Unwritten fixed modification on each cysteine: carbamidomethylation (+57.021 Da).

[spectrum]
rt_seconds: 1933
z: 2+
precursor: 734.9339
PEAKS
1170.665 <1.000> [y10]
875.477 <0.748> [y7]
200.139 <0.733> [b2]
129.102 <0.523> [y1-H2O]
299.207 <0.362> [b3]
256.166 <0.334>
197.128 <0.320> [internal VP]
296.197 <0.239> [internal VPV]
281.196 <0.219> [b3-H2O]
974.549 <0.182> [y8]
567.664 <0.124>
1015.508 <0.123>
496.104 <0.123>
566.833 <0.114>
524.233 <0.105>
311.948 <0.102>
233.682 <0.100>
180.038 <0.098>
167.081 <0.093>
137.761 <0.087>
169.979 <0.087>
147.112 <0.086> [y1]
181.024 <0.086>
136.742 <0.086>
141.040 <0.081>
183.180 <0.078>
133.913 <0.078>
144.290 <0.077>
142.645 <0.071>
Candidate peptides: {"AKVPVVPIYFHAK": "90%"}
Modified residues: none; Elemental formula: C73H113N17O15; Mass error: -4.7 ppm; Bond coverage: 5 of 12; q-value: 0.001; Protein: Phospholipid/glycerol acyltransferase (Fjoh_0833, A5FLQ1); Location: 191-203; Neutral mass: 1467.853 Da; Stretches of unproven order: A1-K2, P4-V5, P7-A12

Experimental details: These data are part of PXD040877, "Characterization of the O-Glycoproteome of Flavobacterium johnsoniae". Sample species: Flavobacterium johnsoniae UW101. Conditions of this sample: strain: UW101; extract: SDS-PAGE gel bands, trypsin digest. Proteins were cut into peptides with trypsin. These spectra were measured on Orbitrap Fusion Lumos.